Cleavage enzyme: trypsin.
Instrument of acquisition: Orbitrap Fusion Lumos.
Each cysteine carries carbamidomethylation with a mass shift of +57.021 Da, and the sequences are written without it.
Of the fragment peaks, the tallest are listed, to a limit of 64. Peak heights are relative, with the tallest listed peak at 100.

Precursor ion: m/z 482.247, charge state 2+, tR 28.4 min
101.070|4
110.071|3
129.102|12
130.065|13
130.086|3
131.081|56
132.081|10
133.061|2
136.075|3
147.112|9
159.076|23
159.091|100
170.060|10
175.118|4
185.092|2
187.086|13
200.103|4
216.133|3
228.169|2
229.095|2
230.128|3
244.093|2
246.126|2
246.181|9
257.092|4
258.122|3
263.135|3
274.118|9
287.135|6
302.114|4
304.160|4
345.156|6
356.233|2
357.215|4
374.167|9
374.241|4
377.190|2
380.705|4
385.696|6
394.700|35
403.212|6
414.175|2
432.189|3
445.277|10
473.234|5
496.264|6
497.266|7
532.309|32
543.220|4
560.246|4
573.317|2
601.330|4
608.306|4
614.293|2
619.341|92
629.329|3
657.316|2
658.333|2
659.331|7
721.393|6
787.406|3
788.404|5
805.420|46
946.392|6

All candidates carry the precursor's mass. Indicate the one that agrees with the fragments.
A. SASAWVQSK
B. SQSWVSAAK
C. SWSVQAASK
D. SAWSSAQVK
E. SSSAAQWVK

D. Count the b and y ions that match: 4 for A, 1 for B, 2 for C, 11 for D and 2 for E.

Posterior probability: 0.99
Matched peaks: y1 +K 147.112 | y2 +V 246.181 | y3 +Q 374.241 | y4 +A 445.277 | y5 +S 532.309 | y6 +S 619.341 | y7 +W 805.420 | y7^2+ 403.212 | b2 +SA 159.076 | b3 +W 345.156 | b4 +S 432.189 | y1-H2O 129.102 | y1-NH3 130.086 | y2-H2O 228.169 | y3-NH3 357.215 | y6-H2O 601.330 | y7-H2O 787.406 | y7-NH3^2+ 394.700 | b4-H2O 414.175 | a2 131.081 | internal AQ 200.103 | internal AW-CO 230.128 | internal WS-CO 246.126 | internal AW 258.122 | internal WS 274.118 | internal SAQ 287.135 | internal SSAQ 374.167 | imm. Q 101.070 | imm. W 159.091